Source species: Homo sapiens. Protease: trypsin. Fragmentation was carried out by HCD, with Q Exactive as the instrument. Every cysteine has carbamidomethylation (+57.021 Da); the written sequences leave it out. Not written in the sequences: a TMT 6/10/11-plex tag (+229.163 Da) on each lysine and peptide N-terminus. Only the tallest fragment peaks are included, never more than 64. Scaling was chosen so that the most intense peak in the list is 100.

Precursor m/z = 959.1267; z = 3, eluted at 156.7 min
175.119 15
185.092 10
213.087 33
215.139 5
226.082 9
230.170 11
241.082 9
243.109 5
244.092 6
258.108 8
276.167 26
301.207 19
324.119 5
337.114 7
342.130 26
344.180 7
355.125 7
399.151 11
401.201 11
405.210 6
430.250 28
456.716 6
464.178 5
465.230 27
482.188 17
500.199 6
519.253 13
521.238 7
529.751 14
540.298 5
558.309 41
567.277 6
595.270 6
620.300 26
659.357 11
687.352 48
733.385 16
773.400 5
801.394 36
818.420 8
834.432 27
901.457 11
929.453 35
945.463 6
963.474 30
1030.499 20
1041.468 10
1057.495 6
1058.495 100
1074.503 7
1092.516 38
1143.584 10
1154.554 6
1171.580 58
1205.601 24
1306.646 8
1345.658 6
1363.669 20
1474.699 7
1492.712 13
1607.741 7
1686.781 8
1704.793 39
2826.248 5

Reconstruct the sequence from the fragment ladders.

Given a precursor m/z of 959.1267 and a charge of 3+, the neutral mass equals 2874.358 Da.

Series: y; read from: C-terminus; start: water plus a proton (19.018):
y1 175.119: +156.101 = R
y2 276.167: +101.048 = T
y3 405.210: +129.043 = E
y4 519.253: +114.043 = N
y5 620.300: +101.047 = T
y6 733.385: +113.085 = L/I
y7 834.432: +101.047 = T
y8 963.474: +129.042 = E
y9 1092.516: +129.042 = E
y10 1205.601: +113.085 = L/I
y11 1306.646: +101.045 = T
y12 1363.669: +57.023 = G
y13 1492.712: +129.043 = E
y14 1607.741: +115.029 = D
y15 1704.793: +97.052 = P
MH+ - last y ion: 1170.57 = an unread stretch

b series (read from the N-terminus; start 1.007, a proton):
b1 301.207: +300.200 = A with the terminal +229.16
b2 430.250: +129.043 = E
b3 558.309: +128.059 = Q
b4 687.352: +129.043 = E
b5 801.394: +114.042 = N
b6 929.453: +128.059 = Q
b7 1058.495: +129.042 = E
b8 1171.580: +113.085 = L/I

The peptide comes out as AEQENQELPDEGTLEETLTNETR, calculated mass 2874.357 Da. Note that the steps do not separate L from I.

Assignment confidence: almost certain, 99%
Explained peaks: [(1058.495, "b7"), (1171.580, "b8"), (687.352, "b4"), (558.309, "b3"), (1704.793, "y15"), (1092.516, "y9"), (801.394, "b5"), (929.453, "b6"), (213.087, "PD internal"), (963.474, "y8"), (430.250, "b2"), (834.432, "y7"), (620.300, "y5"), (342.130, "PDE internal"), (276.167, "y2"), (1205.601, "y10"), (1363.669, "y12"), (1030.499, "a7"), (301.207, "b1"), (733.385, "y6"), (175.119, "y1"), (1492.712, "y13"), (519.253, "y4"), (230.170, "tag ion"), (901.457, "a6"), (401.201, "EGTL internal"), (659.357, "a4"), (399.151, "PDEG internal"), (1041.468, "b7-NH3"), (1143.584, "a8"), (185.092, "PD-CO internal"), (226.082, "EN-H2O internal"), (1306.646, "y11"), (1686.781, "y15-H2O"), (258.108, "EQ internal"), (1607.741, "y14"), (1474.699, "y13-H2O"), (1074.503, "y9-H2O"), (344.180, "TLE internal"), (1154.554, "b8-NH3"), (405.210, "y3"), (1345.658, "y12-H2O"), (500.199, "PDEGT internal"), (945.463, "y8-H2O"), (244.092, "EN internal"), (773.400, "a5"), (243.109, "NQ internal"), (215.139, "TL internal"), (540.298, "b3-H2O"), (324.119, "PDE-H2O internal")]